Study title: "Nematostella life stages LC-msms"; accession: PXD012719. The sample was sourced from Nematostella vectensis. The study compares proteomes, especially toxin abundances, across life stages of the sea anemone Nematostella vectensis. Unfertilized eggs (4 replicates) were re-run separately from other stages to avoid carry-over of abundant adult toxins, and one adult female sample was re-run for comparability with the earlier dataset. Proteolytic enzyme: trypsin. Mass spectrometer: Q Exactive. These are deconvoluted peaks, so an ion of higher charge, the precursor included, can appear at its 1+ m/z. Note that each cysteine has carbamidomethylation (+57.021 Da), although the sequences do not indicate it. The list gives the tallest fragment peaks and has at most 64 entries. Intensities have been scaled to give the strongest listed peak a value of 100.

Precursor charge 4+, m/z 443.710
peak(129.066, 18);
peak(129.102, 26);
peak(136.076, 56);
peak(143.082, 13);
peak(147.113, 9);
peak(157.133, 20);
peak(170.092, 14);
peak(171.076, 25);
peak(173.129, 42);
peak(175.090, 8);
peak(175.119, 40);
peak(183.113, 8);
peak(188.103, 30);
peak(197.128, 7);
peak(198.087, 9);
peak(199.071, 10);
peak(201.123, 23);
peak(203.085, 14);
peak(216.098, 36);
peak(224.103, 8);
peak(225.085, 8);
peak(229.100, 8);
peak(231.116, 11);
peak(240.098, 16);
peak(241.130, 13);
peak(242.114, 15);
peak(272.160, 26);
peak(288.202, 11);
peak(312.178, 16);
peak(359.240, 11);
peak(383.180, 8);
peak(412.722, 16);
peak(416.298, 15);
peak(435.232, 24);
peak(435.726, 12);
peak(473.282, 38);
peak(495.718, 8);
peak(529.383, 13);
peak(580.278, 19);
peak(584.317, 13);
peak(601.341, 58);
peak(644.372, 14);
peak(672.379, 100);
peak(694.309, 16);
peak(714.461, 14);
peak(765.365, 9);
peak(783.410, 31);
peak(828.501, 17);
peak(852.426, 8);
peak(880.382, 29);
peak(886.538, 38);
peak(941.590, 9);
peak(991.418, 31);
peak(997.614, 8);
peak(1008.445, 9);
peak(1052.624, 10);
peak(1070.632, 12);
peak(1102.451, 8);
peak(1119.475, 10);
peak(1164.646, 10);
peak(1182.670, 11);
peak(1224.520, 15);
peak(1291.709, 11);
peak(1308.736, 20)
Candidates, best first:
  TVAIYSEQDANHMHR 0.99
Modifications: none; Elemental formula: C74H114N24O25S; Matched intensity: 29%; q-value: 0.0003; Observed mass: 1770.811 Da
Ion assignments:
* 136.08 = imm Y
* 173.13 = a2
* 175.12 = y1
* 183.11 = b2-H2O
* 201.12 = b2
* 272.16 = b3
* 312.18 = y2
* 383.18 = y6++
* 495.72 = y8-H2O++
* 580.28 = y4
* 765.37 = y6
* 880.38 = y7
* 991.42 = y8-NH3
* 1008.45 = y8
* 1119.48 = y9-H2O
* 1224.52 = y10